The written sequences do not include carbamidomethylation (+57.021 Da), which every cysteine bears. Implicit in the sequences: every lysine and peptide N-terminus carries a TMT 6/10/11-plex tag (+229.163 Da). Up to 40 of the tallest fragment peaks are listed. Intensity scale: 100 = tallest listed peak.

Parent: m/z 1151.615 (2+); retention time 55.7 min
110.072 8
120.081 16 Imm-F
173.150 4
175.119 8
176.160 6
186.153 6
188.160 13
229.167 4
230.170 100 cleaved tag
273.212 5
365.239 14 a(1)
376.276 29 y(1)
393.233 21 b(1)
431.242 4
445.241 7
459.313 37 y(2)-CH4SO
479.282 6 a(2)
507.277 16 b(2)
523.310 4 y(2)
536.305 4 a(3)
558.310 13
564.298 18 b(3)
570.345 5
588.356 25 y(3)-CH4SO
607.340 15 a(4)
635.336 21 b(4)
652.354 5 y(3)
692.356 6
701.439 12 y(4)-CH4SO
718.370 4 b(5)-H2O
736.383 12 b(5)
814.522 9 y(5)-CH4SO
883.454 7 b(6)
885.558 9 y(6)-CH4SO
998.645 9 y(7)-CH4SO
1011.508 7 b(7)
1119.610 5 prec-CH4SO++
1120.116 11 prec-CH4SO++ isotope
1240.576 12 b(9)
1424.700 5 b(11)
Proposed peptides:
1) YNGATFQNDIALIEM[+15.9949]K	very high, 99%
Modifications: oxidation on M15 | Theoretical neutral mass: 2301.2081 Da | Explained intensity: 83% | Backbone bonds with an ion: 12 of 15 | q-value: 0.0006 | From protein: Complement factor I (Cfi, Q61129) | Position in protein: 441-456 | Measured neutral mass: 2301.215 Da

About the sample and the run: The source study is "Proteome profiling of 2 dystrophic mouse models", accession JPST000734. Derived from Mus musculus. Sample conditions: strain: C57BL/6 background; material: tibialis anterior muscle; health: mixed: healthy and Duchenne muscular dystrophy models; time: 16 weeks of age; multiplexed genotypes: wild type, mdx, mdx52 (3 mice each); fraction: IEF fraction 44. The sample was digested using trypsin. Precursors were fragmented using HCD; instrument: Q Exactive.